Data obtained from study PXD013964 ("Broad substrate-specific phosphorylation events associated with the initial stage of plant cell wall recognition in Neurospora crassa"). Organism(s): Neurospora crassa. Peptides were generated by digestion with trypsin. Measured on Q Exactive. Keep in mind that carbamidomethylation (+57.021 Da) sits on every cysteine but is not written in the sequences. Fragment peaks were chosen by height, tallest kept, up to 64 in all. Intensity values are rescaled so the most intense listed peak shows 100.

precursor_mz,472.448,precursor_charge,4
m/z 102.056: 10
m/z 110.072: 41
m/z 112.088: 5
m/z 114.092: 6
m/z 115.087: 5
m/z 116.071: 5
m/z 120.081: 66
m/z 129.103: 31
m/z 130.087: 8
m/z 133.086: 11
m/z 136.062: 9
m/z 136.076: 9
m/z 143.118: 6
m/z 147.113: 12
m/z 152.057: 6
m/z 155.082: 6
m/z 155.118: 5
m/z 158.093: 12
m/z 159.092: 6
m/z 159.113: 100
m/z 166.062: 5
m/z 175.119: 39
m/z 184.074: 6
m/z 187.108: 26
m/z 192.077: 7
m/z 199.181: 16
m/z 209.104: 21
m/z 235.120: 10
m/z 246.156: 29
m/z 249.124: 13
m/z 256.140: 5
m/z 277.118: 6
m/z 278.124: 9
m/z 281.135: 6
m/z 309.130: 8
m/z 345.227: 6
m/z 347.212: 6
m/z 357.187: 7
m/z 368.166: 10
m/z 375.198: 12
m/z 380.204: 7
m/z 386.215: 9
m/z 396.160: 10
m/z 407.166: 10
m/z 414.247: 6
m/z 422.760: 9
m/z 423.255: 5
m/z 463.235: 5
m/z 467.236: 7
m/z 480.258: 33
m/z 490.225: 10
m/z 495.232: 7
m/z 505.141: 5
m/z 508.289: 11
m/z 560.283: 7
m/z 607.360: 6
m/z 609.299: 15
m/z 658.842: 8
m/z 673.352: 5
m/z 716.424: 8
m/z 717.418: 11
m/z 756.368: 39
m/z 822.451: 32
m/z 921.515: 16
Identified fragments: {"imm E": 102.06, "imm H": 110.07, "imm R-NH3": 112.09, "imm F": 120.08, "y_1-NH3": 158.09, "y_1": 175.12, "b_2": 209.10, "y_2": 246.16, "b_3-H3PO4": 278.12, "y_3-H2O": 357.19, "y_3": 375.20, "b_4-H3PO4": 407.17, "y_4": 490.23, "b_4": 505.14, "int(PPHID)": 560.28}
Suggested sequence: AHS[Phospho]EAPPHIDFDDEAR (0.90)
Modified residues: phosphorylation on S3
Share of listed intensity explained: 32%
Source protein: DUF8035 domain-containing protein (NCU00627, Q7SI25)
Location: 311-326
Precursor neutral mass: 1885.763 Da
Residues the ladder does not order: A1-H2, S3-E4, A5-D12